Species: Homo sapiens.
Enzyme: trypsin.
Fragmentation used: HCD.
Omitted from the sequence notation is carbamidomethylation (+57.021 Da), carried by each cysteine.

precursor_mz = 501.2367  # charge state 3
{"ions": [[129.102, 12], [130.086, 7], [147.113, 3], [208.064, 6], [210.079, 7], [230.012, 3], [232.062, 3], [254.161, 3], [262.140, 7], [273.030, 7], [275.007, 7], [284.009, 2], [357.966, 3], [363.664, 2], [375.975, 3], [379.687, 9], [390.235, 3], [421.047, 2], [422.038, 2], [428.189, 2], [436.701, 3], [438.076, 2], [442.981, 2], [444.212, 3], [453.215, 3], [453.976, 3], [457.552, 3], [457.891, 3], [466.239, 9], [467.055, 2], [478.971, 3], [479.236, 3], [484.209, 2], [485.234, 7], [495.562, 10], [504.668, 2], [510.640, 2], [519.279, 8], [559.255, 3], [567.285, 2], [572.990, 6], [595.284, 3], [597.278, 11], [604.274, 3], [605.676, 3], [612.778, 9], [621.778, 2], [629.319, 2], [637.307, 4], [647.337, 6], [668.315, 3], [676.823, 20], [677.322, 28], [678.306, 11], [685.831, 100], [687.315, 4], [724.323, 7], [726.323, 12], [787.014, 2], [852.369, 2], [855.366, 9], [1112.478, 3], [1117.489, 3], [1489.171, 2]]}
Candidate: MPRPDEEQEKDK (99%)
Intensity explained: 72%; Source protein: G-patch domain and KOW motifs-containing protein (GPKOW, Q92917); Protein positions: 223-234; Species: Homo sapiens; Order not fixed by the main ion series: P4-D5
Assignments: 129.102 = y1-H2O, 130.086 = y1-NH3, 147.113 = y1, 254.161 = PR internal, 262.140 = y2, 363.664 = b6²⁺, 379.687 = y6-H2O²⁺, 390.235 = y3, 428.189 = b7²⁺, 444.212 = y7-H2O²⁺, 453.215 = y7²⁺, 466.239 = PRPD internal, 495.562 = parent-NH3³⁺, 519.279 = y4, 559.255 = y9²⁺, 595.284 = PRPDE internal, 597.278 = b5, 629.319 = y5-H2O, 637.307 = y10²⁺, 647.337 = y5, 676.823 = y11-H2O²⁺, 677.322 = y11-NH3²⁺, 678.306 = b11²⁺, 685.831 = y11²⁺, 724.323 = PRPDEE internal, 726.323 = b6, 855.366 = b7, 1112.478 = b9, 1117.489 = y9